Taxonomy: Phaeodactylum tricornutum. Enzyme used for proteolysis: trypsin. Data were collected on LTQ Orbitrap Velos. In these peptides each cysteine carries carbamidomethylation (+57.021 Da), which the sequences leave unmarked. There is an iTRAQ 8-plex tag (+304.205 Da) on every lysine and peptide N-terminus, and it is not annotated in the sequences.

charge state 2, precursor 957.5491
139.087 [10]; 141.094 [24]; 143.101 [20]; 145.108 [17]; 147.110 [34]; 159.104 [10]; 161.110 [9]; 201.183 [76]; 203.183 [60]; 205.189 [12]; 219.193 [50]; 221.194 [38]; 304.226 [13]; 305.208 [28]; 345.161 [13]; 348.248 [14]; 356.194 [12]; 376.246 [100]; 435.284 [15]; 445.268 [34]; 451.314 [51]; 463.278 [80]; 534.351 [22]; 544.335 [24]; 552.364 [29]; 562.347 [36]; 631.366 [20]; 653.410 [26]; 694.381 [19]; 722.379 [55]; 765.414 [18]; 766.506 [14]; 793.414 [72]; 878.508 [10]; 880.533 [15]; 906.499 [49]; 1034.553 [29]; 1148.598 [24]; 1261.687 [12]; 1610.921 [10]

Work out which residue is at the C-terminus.
K = lysine.

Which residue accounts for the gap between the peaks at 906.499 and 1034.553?
The spacing of 128.054 matches glutamine (Q), whose residue mass is 128.059.

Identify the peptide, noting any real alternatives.
#1 ASVCALQNLTTK, 0.99

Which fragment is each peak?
[(348.248, "a_1"), (356.194, "int. LQN"), (376.246, "b_1"), (435.284, "a_2"), (445.268, "b_2-H2O"), (451.314, "y_1"), (463.278, "b_2"), (534.351, "a_3"), (544.335, "b_3-H2O"), (552.364, "y_2"), (562.347, "b_3"), (653.410, "y_3"), (694.381, "a_4"), (722.379, "b_4"), (765.414, "a_5"), (766.506, "y_4"), (793.414, "b_5"), (878.508, "a_6"), (880.533, "y_5"), (906.499, "b_6"), (1034.553, "b_7"), (1148.598, "b_8"), (1261.687, "b_9")]

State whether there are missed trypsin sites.
No.

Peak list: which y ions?
y1, y2, y3, y4 and y5.